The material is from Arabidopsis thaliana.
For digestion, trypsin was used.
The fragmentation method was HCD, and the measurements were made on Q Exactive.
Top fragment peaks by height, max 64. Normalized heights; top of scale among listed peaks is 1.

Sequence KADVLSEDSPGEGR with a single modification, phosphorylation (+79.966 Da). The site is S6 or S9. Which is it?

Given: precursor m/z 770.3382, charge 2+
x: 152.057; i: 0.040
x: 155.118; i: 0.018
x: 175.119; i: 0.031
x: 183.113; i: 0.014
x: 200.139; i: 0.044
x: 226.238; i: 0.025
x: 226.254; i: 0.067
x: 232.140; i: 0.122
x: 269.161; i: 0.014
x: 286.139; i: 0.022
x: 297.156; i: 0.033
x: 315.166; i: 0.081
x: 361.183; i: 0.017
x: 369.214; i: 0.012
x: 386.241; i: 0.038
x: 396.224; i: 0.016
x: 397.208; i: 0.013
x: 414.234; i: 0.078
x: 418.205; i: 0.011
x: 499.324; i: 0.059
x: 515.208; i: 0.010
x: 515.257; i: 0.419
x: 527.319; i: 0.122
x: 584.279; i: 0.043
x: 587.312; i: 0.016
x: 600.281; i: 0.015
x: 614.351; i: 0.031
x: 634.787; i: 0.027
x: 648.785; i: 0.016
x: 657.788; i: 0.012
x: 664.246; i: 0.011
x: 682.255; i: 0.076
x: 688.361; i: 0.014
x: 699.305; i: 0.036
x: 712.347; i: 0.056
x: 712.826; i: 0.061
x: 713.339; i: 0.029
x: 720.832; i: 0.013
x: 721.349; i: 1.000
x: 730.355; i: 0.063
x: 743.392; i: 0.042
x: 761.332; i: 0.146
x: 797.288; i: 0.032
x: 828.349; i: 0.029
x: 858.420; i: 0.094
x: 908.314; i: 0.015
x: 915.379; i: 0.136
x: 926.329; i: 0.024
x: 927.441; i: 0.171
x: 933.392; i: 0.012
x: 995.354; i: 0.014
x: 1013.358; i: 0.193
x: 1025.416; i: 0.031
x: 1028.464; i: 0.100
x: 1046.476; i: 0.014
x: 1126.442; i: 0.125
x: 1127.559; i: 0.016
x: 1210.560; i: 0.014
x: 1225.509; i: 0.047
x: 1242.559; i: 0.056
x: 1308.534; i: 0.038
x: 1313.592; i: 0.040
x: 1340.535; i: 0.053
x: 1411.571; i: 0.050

Looking at y6 at 682.255, b7 at 743.392 and b8 at 858.420, the match is with S9, not with S6. It sits on S9: KADVLSEDS[Phospho]PGEGR.

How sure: near certain
Assignments:
- 175.119: y1 +R
- 232.140: y2 +G
- 361.183: y3 +E
- 418.205: y4 +G
- 515.257: y5 +P
- 682.255: y6 +S[Phospho]
- 797.288: y7 +D
- 926.329: y8 +E
- 1013.358: y9 +S
- 1126.442: y10 +L
- 1225.509: y11 +V
- 1340.535: y12 +D
- 1411.571: y13 +A
- 200.139: b2 +KA
- 315.166: b3 +D
- 414.234: b4 +V
- 527.319: b5 +L
- 614.351: b6 +S
- 743.392: b7 +E
- 858.420: b8 +D
- 1025.416: b9 +S[Phospho]
- 1308.534: b12 +PGE
- 584.279: y6-H3PO4
- 664.246: y6-H2O
- 699.305: y7-H3PO4
- 828.349: y8-H3PO4
- 908.314: y8-H2O
- 915.379: y9-H3PO4
- 995.354: y9-H2O
- 1028.464: y10-H3PO4
- 1242.559: y12-H3PO4
- 1313.592: y13-H3PO4
- 183.113: b2-NH3
- 297.156: b3-H2O
- 396.224: b4-H2O
- 397.208: b4-NH3
- 927.441: b9-H3PO4
- 1210.560: b12-H3PO4
- 386.241: a4
- 499.324: a5
- 721.349: prec-H3PO4^2+
- 761.332: prec-H2O^2+
- 286.139: ADV internal